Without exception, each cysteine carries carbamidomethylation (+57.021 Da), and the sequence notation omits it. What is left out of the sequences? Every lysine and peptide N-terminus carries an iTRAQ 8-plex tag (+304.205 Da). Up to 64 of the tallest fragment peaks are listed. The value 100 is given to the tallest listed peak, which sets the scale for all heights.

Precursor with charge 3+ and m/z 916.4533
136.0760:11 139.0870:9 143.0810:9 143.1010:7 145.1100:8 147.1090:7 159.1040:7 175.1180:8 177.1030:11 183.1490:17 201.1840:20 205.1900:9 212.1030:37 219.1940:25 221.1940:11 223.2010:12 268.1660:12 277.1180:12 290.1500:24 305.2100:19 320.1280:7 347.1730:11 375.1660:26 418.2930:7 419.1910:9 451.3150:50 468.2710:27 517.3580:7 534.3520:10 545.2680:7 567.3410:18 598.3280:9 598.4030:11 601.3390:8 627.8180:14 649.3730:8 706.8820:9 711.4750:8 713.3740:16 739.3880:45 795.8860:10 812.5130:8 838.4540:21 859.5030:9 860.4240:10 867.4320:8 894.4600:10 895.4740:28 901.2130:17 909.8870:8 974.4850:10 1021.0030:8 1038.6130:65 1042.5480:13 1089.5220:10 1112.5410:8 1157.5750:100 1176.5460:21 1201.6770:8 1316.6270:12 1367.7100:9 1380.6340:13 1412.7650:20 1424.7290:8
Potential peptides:
#1 YVGDVGFDPLGFSDNFDM[Oxidation]K (prob. 99%)
Mass error: -1.1 ppm; Share of listed intensity explained: 48%; Backbone bonds with an ion: 14 of 18; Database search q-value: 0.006; Residues the ladder does not order: G3-D4, P9-L10, N15-F16, D17-M18
Annotation:
- y1, 451.3150
- y3, 713.3740
- y5, 974.4850
- y6, 1089.5220
- y6^2+, 545.2680
- y7, 1176.5460
- y9, 1380.6340
- y11^2+, 795.8860
- b1, 468.2710
- b2, 567.3410
- b4, 739.3880
- b5, 838.4540
- b6, 895.4740
- b7, 1042.5480
- b8, 1157.5750
- b10, 1367.7100
- b11, 1424.7290
- y2-CH4SO, 534.3520
- y7-CH4SO, 1112.5410
- y9-CH4SO, 1316.6270
- PLG internal, 268.1660
- DVGF internal, 419.1910
- Y immonium, 136.0760
- intact tag, 305.2100

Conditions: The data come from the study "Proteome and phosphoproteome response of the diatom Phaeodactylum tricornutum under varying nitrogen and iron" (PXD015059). The specimen is from Phaeodactylum tricornutum. The proteins had been digested by trypsin. MS/MS acquired on LTQ Orbitrap Velos.